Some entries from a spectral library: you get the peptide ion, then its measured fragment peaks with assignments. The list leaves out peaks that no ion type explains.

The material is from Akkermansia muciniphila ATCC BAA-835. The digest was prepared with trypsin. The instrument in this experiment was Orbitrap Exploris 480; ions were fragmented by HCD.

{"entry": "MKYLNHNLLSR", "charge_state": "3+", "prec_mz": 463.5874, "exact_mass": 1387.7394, "mzs": [104.053, 110.071, 136.076, 175.119, 260.144, 262.152, 370.215, 375.236, 418.721, 423.205, 427.235, 457.915, 475.262, 478.276, 483.778, 488.320, 555.307, 556.797, 565.309, 602.360, 620.845, 629.356, 739.425, 836.438, 853.464, 966.547], "intensities": [46, 18, 19, 14, 10, 9, 24, 27, 10, 9, 33, 7, 19, 19, 27, 32, 35, 32, 100, 53, 18, 45, 25, 9, 38, 13], "ion": ["imm M", "imm H", "imm Y", "y1", "b2", "y2", "y6++", "y3", "y7-NH3++", "b3", "y7++", "precursor-NH3+++", "y8-NH3++", "int HNLL", "y8++", "y4", "b9-H2O++", "y9-NH3++", "y9++", "y5", "y10-NH3++", "y10++", "y6", "y7-NH3", "y7", "y8"]}
Reliability: almost certain

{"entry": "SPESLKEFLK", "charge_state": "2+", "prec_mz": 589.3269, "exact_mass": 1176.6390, "mzs": [102.055, 120.081, 129.102, 130.086, 147.113, 157.097, 185.092, 199.108, 227.102, 260.197, 286.138, 296.124, 314.135, 383.157, 401.167, 407.265, 432.763, 458.260, 486.257, 488.274, 496.238, 497.286, 514.251, 518.300, 536.308, 545.810, 580.321, 642.346, 664.402, 753.383, 771.388, 777.486, 846.514, 864.519, 975.545, 993.560, 1013.532, 1031.543, 1090.612], "intensities": [7, 4, 85, 19, 40, 37, 34, 6, 13, 10, 3, 14, 20, 7, 10, 13, 5, 3, 5, 14, 8, 13, 5, 7, 13, 100, 26, 4, 23, 4, 10, 17, 4, 59, 9, 51, 3, 19, 4], "ion": ["imm E", "imm F", "y1-H2O", "y1-NH3", "y1", "a2", "b2", "int PE-CO", "int PE", "y2", "a3", "b3-H2O", "b3", "b4-H2O", "b4", "y3", "y7++", "int ESLK", "a5", "y8-H2O++", "b5-H2O", "y8++", "b5", "y4-H2O", "y4", "y9++", "precursor-H2O++", "b6", "y5", "b7-H2O", "b7", "y6", "y7-H2O", "y7", "y8-H2O", "y8", "b9-H2O", "b9", "y9"]}
Reliability: almost certain